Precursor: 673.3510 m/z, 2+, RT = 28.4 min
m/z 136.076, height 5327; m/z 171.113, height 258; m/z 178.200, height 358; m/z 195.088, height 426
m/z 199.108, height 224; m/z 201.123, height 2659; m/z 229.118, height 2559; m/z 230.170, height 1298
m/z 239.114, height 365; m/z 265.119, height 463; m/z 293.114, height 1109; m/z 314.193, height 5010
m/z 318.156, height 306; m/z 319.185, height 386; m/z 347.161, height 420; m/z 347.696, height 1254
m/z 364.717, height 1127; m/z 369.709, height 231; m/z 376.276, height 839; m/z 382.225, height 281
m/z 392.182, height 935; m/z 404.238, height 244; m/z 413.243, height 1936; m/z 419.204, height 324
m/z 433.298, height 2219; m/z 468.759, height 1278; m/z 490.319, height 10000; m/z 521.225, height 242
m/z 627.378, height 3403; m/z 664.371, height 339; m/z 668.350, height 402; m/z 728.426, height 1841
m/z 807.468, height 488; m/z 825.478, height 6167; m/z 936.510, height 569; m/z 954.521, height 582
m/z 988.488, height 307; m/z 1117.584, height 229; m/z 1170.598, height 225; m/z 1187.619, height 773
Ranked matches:
#1 DLYEPTHGGK[TMT6plex] (secure)
Theoretical neutral mass: 1344.6877 Da; Cleavages seen: 8 of 9; Observed mass: 1344.687 Da; Stretches of unproven order: D1-L2
Peaks accounted for: 136.076: Y immonium, 171.113: int. PT-CO, 195.088: int. HG, 199.108: int. PT, 201.123: a2, 229.118: b2, 230.170: whole tag, 239.114: int. TH, 265.119: int. YE-CO, 293.114: int. YE, 364.717: y5²⁺, 376.276: y1, 392.182: b3, 404.238: y6-H2O²⁺, 413.243: y6²⁺, 433.298: y2, 468.759: y7-H2O²⁺, 490.319: y3, 521.225: b4, 627.378: y4, 728.426: y5, 807.468: y6-H2O, 825.478: y6, 936.510: y7-H2O, 954.521: y7, 1117.584: y8

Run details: The sample was taken from Mus musculus. Experimental condition: run type: fraction series; material: liver; genotype: Hlcs floxed; time: 24 h fasted; tmt mix: eGFP-injected control and iCre-injected Hlcs liver knockout; fraction: 4. The peptides result from digestion with trypsin. Mass spectrometer Orbitrap Fusion Lumos, fragmentation HCD.